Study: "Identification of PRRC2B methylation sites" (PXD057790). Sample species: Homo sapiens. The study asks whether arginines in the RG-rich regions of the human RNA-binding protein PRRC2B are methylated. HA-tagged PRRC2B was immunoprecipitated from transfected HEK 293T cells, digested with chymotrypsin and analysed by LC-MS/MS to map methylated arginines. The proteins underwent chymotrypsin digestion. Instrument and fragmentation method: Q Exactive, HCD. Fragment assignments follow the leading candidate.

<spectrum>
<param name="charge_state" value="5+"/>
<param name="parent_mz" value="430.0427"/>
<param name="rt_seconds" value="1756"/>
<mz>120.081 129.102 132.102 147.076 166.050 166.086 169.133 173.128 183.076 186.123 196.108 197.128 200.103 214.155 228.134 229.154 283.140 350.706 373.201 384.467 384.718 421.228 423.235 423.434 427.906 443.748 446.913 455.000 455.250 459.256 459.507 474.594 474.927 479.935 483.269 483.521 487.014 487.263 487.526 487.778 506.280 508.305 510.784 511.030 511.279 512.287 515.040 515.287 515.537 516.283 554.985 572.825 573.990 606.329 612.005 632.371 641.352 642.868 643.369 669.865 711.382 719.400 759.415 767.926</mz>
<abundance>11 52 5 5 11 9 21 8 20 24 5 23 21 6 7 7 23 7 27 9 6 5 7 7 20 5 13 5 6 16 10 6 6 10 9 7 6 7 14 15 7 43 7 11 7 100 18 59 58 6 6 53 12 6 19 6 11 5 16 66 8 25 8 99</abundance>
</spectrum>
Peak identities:
- 132.10: y1 +L
- 632.37: y6
- 508.31: y10^2
- 572.83: y11^2 +E
- 641.35: y12^2 +H
- 427.91: y12^3
- 669.87: y13^2 +G
- 446.91: y13^3
- 719.40: y14^2 +V
- 479.94: y14^3
- 767.93: y15^2 +P
- 512.29: y15^3
- 554.99: y16^3 +K
- 573.99: y17^3 +G
- 612.01: y18^3 +N
- 200.10: b2 +AQ
- 759.42: y15-NH3^2
- 183.08: b2-NH3
- 169.13: int PV-CO
- 186.12: int GK
- 197.13: int PV
- 228.13: int LN
Sequences that fit:
1. AQLNGKPVGHEGGLRGSSRLL (confidence 0.99)
PTMs: none
Elemental formula: C91H156N32O28
Precursor mass error: +0.2 ppm
Explained intensity: 54%
Cleavages seen: 12 of 20
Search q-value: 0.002
Observed mass: 2145.177 Da
Order not fixed by the main ion series: A1-Q2, G12-R15, G16-L20